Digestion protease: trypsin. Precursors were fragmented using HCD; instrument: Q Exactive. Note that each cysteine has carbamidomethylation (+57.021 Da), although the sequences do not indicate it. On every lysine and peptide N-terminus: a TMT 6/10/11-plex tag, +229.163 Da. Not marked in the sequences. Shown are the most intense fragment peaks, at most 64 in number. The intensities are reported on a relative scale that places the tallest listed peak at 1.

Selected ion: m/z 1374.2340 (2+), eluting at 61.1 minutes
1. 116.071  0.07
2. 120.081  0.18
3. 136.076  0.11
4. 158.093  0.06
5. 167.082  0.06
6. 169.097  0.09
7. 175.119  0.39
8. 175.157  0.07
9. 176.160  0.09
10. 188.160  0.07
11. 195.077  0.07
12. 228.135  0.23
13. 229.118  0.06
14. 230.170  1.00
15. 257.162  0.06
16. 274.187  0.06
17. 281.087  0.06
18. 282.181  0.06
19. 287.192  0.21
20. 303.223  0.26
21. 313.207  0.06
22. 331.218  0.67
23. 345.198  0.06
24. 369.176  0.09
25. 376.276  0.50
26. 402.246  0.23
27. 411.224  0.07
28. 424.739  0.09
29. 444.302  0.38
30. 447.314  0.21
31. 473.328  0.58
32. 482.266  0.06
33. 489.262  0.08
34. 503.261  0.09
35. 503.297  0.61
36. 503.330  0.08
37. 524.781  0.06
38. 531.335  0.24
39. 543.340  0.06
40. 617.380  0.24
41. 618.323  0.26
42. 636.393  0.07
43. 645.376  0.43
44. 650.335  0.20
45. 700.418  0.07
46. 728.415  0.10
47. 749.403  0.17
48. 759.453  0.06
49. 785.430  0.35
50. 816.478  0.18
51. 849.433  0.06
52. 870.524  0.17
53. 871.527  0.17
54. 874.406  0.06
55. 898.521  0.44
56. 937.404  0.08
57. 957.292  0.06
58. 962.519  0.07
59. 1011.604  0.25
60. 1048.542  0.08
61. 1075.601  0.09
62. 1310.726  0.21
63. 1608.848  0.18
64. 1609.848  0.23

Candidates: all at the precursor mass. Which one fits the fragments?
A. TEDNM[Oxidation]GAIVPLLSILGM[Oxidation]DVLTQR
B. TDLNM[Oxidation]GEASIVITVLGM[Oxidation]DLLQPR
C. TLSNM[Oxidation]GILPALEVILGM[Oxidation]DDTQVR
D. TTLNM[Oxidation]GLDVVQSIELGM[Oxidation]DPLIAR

C (TLSNM[Oxidation]GILPALEVILGM[Oxidation]DDTQVR). The counts of b and y ions that match are 3 for A, 2 for B, 13 for C and 2 for D.

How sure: near certain, 99%
Assigned peaks: 158.09: y1-NH3; 175.12: y1; 230.17: tag ion; 257.16: y2-NH3; 274.19: y2; 282.18: internal LPA; 303.22: a1; 331.22: b1; 402.25: y3; 411.22: internal PALE; 444.30: b2; 503.30: y4; 531.34: b3; 617.38: a4; 618.32: y5; 645.38: b4; 728.42: b5-CH4SO; 785.43: b6-CH4SO; 849.43: b6; 898.52: b7-CH4SO; 937.40: y8; 962.52: b7; 1011.60: b8-CH4SO; 1075.60: b8; 1608.85: y15-CH4SO; 1609.85: y15-CH4SO 13C